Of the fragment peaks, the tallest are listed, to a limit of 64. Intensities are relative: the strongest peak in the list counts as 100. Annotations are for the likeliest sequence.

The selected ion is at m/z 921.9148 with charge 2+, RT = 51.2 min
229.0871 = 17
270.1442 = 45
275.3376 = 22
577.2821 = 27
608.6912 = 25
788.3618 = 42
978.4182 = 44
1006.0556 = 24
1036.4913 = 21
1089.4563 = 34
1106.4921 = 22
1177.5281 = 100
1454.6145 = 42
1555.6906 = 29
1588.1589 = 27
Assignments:
| m/z | ion |
|---|---|
| 270.14 | b3-H2O |
| 577.28 | y5 |
| 978.42 | y9 |
| 1089.46 | y10-NH3 |
| 1106.49 | y10 |
| 1177.53 | y11 |
| 1454.61 | y14 |
| 1555.69 | y15 |
Sequence: STVTGGYAQSDAQGQMNK, probability 90%
Formula: C74H119N23O30S | Monoisotopic mass: 1841.8214 Da | Error: -3.4 ppm | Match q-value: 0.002 | Protein match: Outer membrane protein X (ompX, P0A919) | Organism: Escherichia coli | Precursor neutral mass: 1841.815 Da | Termini: one end was not made by the enzyme

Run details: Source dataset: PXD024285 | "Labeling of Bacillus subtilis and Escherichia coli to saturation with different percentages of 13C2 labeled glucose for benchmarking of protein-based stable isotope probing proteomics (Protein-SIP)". Species listed for the study: Escherichia coli and Bacillus subtilis subsp. subtilis 6051-HGW. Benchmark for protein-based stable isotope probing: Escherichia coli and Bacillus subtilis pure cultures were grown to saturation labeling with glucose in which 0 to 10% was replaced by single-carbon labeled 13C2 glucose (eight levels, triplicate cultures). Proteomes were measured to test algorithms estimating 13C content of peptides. The protein sample was treated with trypsin for digestion. Which instrument and fragmentation? Q Exactive Plus and HCD.